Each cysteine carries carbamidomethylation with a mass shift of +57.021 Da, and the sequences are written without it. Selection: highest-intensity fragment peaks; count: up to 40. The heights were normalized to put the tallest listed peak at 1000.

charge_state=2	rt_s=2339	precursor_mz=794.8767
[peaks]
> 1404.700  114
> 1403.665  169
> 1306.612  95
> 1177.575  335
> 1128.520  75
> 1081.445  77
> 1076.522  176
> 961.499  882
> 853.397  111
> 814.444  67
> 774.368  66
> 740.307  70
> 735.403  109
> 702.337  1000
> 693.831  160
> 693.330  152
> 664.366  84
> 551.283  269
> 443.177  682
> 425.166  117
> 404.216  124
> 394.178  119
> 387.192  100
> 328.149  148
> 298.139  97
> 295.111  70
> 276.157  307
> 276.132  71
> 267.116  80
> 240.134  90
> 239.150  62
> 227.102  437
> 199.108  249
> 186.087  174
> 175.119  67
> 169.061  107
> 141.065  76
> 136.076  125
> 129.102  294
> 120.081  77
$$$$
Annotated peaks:
- y2, 276.16
- y3, 404.22
- y4, 551.28
- y5, 664.37
- y6, 735.40
- y8, 961.50
- y9, 1076.52
- y10, 1177.58
- y11, 1306.61
- y12, 1403.67
- y12++, 702.34
- b2, 186.09
- y3-NH3, 387.19
- y12-H2O++, 693.33
- y12-NH3++, 693.83
- b2-NH3, 169.06
- int(PE-CO), 199.11
- int(PE), 227.10
- int(FQ), 276.13
- int(PEA), 298.14
- int(PET), 328.15
- int(PETD), 443.18
- Imm-F, 120.08
Shortlist:
  ANPETDPEALFQKE 99%
Calculated monoisotopic mass: 1587.7417 Da; Matched intensity: 78%; Cleavages seen: 10 of 13; Source protein: SAGA-associated factor 29 (SGF29, Q96ES7); Position in protein: 218-231; Order not fixed by the main ion series: A1-N2, P7-E8, K13-E14

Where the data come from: The sample material stems from Homo sapiens. For these spectra the fragmentation method was HCD.